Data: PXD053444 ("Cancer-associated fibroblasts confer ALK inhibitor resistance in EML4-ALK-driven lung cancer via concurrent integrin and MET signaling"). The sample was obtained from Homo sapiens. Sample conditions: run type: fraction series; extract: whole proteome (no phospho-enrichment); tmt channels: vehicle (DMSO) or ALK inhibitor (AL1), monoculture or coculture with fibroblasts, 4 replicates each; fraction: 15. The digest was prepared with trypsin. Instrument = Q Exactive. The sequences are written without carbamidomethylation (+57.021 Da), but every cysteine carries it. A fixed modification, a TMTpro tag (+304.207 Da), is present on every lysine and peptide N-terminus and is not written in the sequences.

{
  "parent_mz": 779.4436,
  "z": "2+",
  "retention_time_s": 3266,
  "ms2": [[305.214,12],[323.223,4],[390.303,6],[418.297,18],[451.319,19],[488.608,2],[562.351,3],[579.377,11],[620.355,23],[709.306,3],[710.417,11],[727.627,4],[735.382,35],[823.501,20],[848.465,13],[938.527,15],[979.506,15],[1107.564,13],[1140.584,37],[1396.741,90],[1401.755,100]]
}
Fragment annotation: y_1 +K 451.319 | y_2 +Q 579.377 | y_3 +M 710.417 | y_4 +L 823.501 | y_5 +D 938.527 | y_7 +SD 1140.584 | b_1 +I 418.297 | b_3 +SD 620.355 | b_4 +D 735.382 | b_5 +L 848.465 | b_6 +M 979.506 | b_7 +Q 1107.564 | y_2-17 562.351 | a_1 390.303 | intact tag 305.214
Ranked matches:
  ISDDLMQK (confident, 99%)
Precursor mass error: -0.2 ppm
Share of listed intensity explained: 55%
Cleavages seen: 6 of 7
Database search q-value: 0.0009
From protein: 26S proteasome non-ATPase regulatory subunit 3 (PSMD3, O43242)
Measured neutral mass: 1556.873 Da
Order not fixed by the main ion series: S2-D3